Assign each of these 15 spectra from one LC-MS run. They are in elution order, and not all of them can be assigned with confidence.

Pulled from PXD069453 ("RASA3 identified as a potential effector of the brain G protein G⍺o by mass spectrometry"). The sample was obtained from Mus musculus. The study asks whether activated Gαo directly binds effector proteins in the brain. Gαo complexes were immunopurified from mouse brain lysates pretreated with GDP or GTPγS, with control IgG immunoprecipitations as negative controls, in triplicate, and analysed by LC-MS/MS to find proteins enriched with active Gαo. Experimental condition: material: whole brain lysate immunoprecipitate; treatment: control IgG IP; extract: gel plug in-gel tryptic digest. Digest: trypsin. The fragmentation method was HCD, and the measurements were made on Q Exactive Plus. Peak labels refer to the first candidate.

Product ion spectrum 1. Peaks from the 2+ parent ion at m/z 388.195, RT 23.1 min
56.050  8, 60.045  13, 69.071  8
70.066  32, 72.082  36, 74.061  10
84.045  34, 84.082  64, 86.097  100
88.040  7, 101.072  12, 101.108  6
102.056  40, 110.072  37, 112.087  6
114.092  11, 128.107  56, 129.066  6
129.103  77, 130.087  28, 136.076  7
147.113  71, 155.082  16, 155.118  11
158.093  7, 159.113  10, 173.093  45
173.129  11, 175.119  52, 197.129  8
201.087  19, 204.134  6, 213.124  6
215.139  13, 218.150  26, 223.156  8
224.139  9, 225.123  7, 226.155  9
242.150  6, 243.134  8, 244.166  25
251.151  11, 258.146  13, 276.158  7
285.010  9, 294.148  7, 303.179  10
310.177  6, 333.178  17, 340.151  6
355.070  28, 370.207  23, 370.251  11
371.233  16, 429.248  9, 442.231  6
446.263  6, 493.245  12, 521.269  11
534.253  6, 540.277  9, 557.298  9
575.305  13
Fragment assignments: L/I immonium (86.10), y1-H2O (129.10), y1 (147.11), K-NH3 immonium (84.08), a2 (173.09), E immonium (102.06), E-H2O immonium (84.05), y1-NH3 (130.09), y2 (218.15), b2 (201.09), y3 (333.18), y5 (575.31), y5-H2O (557.30), D immonium (88.04), y4 (446.26), K immonium (101.11)
Proposed peptides:
#1 AEEIDAK | high
Calculated mass: 774.3759 Da; Order not shown by the fragments: A1-E2

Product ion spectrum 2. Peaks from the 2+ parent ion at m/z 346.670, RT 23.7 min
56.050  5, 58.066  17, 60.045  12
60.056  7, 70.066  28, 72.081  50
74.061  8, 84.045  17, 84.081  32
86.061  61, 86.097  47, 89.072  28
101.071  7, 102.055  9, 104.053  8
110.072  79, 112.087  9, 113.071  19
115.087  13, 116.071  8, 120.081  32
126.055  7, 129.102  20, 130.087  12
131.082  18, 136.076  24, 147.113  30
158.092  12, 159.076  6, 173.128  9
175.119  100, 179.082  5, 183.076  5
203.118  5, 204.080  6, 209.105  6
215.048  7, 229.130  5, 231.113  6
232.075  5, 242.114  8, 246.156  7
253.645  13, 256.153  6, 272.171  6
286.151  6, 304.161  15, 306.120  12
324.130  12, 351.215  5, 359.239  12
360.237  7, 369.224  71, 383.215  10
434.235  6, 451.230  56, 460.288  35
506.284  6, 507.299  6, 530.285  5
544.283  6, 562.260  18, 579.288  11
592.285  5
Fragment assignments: none
Proposed peptides: not identified

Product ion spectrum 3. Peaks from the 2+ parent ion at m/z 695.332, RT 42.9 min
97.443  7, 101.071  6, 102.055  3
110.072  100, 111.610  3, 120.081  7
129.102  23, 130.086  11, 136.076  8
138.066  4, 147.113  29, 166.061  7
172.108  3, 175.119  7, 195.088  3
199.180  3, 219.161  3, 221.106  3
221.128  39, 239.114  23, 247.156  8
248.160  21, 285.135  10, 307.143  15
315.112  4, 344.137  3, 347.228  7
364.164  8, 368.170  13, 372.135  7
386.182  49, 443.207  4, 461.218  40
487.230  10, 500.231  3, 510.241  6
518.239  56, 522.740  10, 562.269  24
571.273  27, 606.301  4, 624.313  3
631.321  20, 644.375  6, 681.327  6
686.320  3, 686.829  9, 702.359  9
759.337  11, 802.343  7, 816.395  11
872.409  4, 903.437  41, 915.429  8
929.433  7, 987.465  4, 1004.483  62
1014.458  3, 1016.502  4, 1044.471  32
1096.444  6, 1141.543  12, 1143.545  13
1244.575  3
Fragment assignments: H immonium (110.07), y10 (1004.48), y5 (518.24), b3 (386.18), y9 (903.44), y4 (461.22), a2 (221.13), y1 (147.11), y11^2 (571.27), y11-H2O^2 (562.27), HT internal (239.11), y1-H2O (129.10), y6 (631.32), y2 (307.14), b3-H2O (368.17), y11 (1141.54), b7 (759.34), y8 (816.40), y1-NH3 (130.09), FH internal (285.14), b4 (487.23), y7 (702.36), y3 (364.16), F immonium (120.08), b9 (929.43), GPGC[+57.0215] internal (372.14), PGC[+57.0215] internal (315.11), y4-H2O (443.21), y10-NH3 (987.47), precursor-H2O^2 (686.32)
Proposed peptides:
#1 TFHTSNALGPGC[+57.0215]K | very high
Calculated mass: 1388.6507 Da; Order not shown by the fragments: T1-F2

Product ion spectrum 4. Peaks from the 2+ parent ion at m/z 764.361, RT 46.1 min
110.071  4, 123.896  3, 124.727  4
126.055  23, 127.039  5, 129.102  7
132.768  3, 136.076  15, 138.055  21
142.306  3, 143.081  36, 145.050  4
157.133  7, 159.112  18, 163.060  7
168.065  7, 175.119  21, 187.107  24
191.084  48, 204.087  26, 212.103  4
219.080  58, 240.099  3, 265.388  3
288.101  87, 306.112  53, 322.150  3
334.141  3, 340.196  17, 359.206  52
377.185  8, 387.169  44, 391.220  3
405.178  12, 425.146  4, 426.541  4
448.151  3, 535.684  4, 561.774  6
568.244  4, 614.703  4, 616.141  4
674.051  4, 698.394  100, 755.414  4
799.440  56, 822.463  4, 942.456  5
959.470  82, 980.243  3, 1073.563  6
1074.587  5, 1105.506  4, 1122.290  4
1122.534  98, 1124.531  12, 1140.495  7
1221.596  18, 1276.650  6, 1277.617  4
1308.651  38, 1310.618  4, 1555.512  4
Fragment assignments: none
Proposed peptides: unknown

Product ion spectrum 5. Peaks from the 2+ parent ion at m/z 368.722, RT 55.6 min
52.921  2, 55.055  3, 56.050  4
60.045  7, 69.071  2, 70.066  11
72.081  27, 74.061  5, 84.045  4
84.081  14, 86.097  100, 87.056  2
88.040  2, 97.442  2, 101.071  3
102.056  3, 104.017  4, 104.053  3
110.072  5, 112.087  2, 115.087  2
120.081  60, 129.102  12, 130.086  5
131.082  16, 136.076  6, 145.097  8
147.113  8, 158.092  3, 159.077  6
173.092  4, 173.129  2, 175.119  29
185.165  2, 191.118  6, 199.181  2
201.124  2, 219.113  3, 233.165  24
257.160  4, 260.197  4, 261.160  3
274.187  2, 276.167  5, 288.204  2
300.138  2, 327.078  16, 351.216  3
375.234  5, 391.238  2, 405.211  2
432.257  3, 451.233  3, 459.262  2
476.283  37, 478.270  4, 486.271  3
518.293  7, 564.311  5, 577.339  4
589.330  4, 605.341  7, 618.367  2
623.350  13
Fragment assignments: none
Proposed peptides: none found

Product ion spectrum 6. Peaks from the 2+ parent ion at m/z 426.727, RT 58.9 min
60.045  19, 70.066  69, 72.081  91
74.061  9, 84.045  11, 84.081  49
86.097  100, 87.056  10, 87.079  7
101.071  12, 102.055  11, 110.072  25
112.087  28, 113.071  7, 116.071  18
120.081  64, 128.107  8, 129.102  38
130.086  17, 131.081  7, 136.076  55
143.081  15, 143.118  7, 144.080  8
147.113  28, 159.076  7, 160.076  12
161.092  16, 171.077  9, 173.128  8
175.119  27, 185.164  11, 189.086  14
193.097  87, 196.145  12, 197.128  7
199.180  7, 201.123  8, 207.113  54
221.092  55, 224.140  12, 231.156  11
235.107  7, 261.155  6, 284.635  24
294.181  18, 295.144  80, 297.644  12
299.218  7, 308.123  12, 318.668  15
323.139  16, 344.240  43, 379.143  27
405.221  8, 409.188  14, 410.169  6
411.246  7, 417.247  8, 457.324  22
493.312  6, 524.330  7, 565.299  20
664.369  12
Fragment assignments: V immonium (72.08), F immonium (120.08), K-NH3 immonium (84.08), y1-H2O (129.10), y1 (147.11), y5 (565.30), a1 (60.05), y2 (294.18), y1-NH3 (130.09), a2 (161.09), b2 (189.09), y6 (664.37), b2-H2O (171.08), T immonium (74.06)
Proposed peptides:
#1 STVGVDFK | low

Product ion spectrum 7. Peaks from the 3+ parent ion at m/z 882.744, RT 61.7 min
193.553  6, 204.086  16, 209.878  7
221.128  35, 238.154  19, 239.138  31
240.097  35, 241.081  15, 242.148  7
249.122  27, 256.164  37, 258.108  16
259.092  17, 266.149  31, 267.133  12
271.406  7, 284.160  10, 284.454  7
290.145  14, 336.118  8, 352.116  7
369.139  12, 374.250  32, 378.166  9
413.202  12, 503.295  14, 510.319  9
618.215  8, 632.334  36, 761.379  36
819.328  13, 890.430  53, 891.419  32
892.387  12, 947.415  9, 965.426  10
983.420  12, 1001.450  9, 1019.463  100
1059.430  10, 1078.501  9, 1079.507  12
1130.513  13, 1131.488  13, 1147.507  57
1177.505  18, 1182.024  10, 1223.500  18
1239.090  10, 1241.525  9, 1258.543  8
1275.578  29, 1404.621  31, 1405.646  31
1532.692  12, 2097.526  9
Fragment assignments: none
Proposed peptides: no reliable match

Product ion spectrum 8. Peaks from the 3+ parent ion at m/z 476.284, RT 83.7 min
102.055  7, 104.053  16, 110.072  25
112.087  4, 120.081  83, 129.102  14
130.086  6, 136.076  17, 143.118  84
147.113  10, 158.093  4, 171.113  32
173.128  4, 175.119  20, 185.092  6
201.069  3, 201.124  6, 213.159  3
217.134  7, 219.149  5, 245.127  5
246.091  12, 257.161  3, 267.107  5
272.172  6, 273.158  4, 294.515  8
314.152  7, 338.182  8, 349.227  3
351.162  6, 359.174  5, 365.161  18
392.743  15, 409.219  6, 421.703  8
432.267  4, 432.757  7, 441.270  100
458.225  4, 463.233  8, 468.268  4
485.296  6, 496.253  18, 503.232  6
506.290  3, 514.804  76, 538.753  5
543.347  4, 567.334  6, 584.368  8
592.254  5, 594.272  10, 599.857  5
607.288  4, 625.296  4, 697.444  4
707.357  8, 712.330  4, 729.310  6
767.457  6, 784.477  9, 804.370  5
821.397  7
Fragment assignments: none
Proposed peptides: none found
Part of the spectrum fits: MNLMNMAK [z=2] - y1 (147.11), b2 (246.09), b3 (359.17), y4 (463.23), y5 (594.27), y6 (707.36), y7 (821.40)

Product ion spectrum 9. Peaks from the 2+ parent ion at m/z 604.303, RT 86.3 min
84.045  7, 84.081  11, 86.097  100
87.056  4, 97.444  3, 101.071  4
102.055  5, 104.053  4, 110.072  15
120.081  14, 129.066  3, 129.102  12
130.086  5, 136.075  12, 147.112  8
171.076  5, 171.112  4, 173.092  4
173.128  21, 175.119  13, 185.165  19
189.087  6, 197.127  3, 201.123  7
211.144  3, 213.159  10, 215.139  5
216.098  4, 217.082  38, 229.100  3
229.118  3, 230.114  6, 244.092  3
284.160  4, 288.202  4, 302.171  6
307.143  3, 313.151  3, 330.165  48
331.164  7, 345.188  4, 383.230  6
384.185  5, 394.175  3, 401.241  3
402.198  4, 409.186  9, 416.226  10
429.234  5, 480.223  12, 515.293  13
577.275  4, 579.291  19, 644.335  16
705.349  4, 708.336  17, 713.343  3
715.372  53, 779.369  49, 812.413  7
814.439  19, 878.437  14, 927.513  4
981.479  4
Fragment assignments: L/I immonium (86.10), y7-CH4SO (715.37), y7 (779.37), b3 (330.17), b2 (217.08), y5 (579.29), LV-CO internal (185.17), y8-CH4SO (814.44), y6 (708.34), y6-CH4SO (644.34), y8 (878.44), y1 (175.12), y5-CH4SO (515.29), y4 (480.22), LV internal (213.16), y4-CH4SO (416.23), y3 (409.19), DL-CO internal (201.12), E-H2O immonium (84.05), a2 (189.09), a3 (302.17), E immonium (102.06), b4 (429.23), y3-CH4SO (345.19), VA internal (171.11), M immonium (104.05), DL internal (229.12), a4 (401.24)
Proposed peptides:
#1 TDLVAEVASM[+15.9949]R | very high
Calculated mass: 1206.5914 Da; Order not shown by the fragments: T1-D2, S9-M10

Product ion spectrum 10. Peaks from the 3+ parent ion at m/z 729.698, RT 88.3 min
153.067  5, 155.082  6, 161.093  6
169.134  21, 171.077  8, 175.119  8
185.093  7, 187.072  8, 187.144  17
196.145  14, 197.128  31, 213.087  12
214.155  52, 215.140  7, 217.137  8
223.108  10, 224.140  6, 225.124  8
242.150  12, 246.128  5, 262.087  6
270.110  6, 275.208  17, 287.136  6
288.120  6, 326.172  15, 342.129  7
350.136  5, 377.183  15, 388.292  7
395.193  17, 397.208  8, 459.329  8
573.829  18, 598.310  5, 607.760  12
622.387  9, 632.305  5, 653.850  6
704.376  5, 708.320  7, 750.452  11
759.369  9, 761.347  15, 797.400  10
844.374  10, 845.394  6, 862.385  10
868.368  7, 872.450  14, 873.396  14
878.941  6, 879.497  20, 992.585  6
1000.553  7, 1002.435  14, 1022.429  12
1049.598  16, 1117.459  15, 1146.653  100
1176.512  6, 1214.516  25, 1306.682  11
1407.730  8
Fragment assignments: none
Proposed peptides: no reliable match

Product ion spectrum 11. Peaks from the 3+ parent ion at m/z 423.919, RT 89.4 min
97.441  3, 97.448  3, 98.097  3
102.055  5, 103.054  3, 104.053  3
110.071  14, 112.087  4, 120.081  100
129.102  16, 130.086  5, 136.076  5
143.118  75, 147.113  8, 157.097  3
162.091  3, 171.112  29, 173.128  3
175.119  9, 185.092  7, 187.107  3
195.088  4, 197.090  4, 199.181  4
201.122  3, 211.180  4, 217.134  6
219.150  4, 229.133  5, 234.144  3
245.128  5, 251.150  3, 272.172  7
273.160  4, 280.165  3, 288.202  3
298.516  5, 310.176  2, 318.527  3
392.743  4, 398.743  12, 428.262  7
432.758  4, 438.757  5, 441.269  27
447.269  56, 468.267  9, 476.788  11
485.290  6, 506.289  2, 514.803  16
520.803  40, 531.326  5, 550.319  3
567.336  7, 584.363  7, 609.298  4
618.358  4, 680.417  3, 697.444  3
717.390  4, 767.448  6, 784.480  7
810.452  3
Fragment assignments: y9^2 (514.80), y1-H2O (129.10), y1 (147.11), b5 (584.36), b5-NH3 (567.34), b4 (428.26), b7 (784.48), b7-NH3 (767.45), E immonium (102.06), y1-NH3 (130.09), R-NH3 immonium (112.09), b7^2 (392.74), b6 (697.44), b6-NH3 (680.42), y3^2 (187.11), y9-NH3^2 (506.29)
Proposed peptides:
#1 KLGERLSLEPK | very low

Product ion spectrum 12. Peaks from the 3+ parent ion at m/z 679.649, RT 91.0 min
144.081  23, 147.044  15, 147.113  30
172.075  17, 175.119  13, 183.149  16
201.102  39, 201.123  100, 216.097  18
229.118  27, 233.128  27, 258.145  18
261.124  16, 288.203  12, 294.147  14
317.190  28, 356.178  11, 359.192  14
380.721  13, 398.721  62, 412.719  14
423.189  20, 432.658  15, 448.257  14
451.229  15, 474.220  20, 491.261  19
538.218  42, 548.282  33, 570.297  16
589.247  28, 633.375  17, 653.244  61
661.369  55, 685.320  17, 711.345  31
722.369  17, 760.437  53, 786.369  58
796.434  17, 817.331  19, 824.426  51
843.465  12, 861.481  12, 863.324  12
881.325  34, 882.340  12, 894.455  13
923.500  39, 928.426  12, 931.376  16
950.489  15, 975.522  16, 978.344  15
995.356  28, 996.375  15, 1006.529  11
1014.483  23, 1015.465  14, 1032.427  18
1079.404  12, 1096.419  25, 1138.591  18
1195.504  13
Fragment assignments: none
Proposed peptides: no reliable match

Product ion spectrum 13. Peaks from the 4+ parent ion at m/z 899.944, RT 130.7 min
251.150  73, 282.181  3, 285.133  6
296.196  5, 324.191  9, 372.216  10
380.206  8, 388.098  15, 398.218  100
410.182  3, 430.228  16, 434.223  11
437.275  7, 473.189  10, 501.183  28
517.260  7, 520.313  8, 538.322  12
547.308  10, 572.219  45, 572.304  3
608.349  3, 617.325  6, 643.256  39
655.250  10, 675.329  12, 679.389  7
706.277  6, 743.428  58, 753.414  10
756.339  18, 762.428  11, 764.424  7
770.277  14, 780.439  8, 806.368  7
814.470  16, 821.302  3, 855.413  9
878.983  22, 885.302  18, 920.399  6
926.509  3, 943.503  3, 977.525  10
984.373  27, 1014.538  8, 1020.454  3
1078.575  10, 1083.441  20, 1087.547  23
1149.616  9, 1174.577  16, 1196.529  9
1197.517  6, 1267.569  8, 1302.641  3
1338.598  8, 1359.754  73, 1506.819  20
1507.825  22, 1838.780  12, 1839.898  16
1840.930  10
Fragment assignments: none
Proposed peptides: unassigned

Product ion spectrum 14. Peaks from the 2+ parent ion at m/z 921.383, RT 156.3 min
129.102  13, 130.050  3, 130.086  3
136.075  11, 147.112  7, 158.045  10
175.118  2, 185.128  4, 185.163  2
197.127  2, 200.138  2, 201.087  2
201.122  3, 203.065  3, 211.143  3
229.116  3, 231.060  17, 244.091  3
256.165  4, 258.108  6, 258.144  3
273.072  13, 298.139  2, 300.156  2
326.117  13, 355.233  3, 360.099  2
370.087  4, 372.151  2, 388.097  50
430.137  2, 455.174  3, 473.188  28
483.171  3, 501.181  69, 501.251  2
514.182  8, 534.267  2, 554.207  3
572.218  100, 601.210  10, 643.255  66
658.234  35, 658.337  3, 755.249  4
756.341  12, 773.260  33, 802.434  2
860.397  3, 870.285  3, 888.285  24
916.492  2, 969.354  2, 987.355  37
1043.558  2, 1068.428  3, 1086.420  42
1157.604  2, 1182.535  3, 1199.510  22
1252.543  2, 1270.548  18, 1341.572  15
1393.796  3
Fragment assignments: none
Proposed peptides: none found

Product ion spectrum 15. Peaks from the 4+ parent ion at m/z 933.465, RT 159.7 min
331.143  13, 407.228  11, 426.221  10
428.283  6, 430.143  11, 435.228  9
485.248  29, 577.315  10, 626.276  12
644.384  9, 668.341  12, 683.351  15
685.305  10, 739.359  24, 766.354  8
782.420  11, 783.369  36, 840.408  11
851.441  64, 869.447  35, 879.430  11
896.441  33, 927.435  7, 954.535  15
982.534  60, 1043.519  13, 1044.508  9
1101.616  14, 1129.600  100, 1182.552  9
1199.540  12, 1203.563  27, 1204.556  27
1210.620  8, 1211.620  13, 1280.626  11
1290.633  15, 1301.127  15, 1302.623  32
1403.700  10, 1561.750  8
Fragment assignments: none
Proposed peptides: none found